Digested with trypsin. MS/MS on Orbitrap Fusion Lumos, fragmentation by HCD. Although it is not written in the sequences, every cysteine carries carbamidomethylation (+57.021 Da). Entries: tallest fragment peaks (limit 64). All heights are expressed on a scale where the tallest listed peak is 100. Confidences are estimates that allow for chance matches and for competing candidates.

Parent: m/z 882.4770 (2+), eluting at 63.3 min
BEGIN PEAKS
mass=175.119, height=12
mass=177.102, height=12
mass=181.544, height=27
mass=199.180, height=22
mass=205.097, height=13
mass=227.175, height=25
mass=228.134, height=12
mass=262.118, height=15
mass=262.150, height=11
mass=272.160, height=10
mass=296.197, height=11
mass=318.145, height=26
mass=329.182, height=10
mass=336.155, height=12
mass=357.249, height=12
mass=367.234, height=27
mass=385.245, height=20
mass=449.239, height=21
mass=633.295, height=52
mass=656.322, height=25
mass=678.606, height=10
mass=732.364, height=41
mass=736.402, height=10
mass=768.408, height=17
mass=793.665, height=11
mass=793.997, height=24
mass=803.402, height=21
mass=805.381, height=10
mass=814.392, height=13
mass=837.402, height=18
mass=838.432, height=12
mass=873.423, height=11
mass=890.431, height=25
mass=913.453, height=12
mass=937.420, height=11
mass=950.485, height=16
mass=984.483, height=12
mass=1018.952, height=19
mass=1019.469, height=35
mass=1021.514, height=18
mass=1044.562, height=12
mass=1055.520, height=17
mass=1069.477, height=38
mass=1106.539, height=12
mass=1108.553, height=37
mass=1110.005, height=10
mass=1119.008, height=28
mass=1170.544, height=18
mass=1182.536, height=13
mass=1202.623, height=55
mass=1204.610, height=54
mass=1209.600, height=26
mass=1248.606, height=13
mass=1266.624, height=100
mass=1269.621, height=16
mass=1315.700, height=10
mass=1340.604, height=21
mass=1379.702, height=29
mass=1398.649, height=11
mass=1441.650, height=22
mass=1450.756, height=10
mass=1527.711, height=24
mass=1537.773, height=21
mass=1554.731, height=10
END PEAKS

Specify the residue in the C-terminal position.
Lysine, written K.

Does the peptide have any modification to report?
Reportable modification: yes; oxidation on M11.

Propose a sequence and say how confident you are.
LLSAIGTSAIM[Oxidation]DSDLLK, 0.99

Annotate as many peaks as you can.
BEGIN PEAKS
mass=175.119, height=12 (?)
mass=177.102, height=12 (?)
mass=181.544, height=27 (?)
mass=199.180, height=22 (a2)
mass=205.097, height=13 (?)
mass=227.175, height=25 (b2)
mass=228.134, height=12 (?)
mass=262.118, height=15 (?)
mass=262.150, height=11 (?)
mass=272.160, height=10 (LSA internal)
mass=296.197, height=11 (b3-H2O)
mass=318.145, height=26 (?)
mass=329.182, height=10 (SAIG internal)
mass=336.155, height=12 (?)
mass=357.249, height=12 (a4)
mass=367.234, height=27 (b4-H2O)
mass=385.245, height=20 (b4)
mass=449.239, height=21 (?)
mass=633.295, height=52 (?)
mass=656.322, height=25 (?)
mass=678.606, height=10 (?)
mass=732.364, height=41 (?)
mass=736.402, height=10 (?)
mass=768.408, height=17 (?)
mass=793.665, height=11 (?)
mass=793.997, height=24 (?)
mass=803.402, height=21 (?)
mass=805.381, height=10 (?)
mass=814.392, height=13 (?)
mass=837.402, height=18 (y7)
mass=838.432, height=12 (?)
mass=873.423, height=11 (?)
mass=890.431, height=25 (?)
mass=913.453, height=12 (?)
mass=937.420, height=11 (?)
mass=950.485, height=16 (y8)
mass=984.483, height=12 (?)
mass=1018.952, height=19 (?)
mass=1019.469, height=35 (?)
mass=1021.514, height=18 (y9)
mass=1044.562, height=12 (y10-CH4SO)
mass=1055.520, height=17 (?)
mass=1069.477, height=38 (?)
mass=1106.539, height=12 (?)
mass=1108.553, height=37 (y10)
mass=1110.005, height=10 (?)
mass=1119.008, height=28 (?)
mass=1170.544, height=18 (?)
mass=1182.536, height=13 (?)
mass=1202.623, height=55 (y12-CH4SO)
mass=1204.610, height=54 (?)
mass=1209.600, height=26 (y11)
mass=1248.606, height=13 (y12-H2O)
mass=1266.624, height=100 (y12)
mass=1269.621, height=16 (?)
mass=1315.700, height=10 (y13-CH4SO)
mass=1340.604, height=21 (?)
mass=1379.702, height=29 (y13)
mass=1398.649, height=11 (?)
mass=1441.650, height=22 (?)
mass=1450.756, height=10 (y14)
mass=1527.711, height=24 (?)
mass=1537.773, height=21 (y15)
mass=1554.731, height=10 (?)
END PEAKS

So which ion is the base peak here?
m/z 1266.624 represents y12, namely the last 12 residues (GTSAIMDSDLLK), charge 1+.

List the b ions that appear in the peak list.
b2 and b4.

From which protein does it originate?
Histone-lysine N-methyltransferase SETD1A (SETD1A, O15047), residues 1543 to 1559.

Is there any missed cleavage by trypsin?
Missed cleavages: none.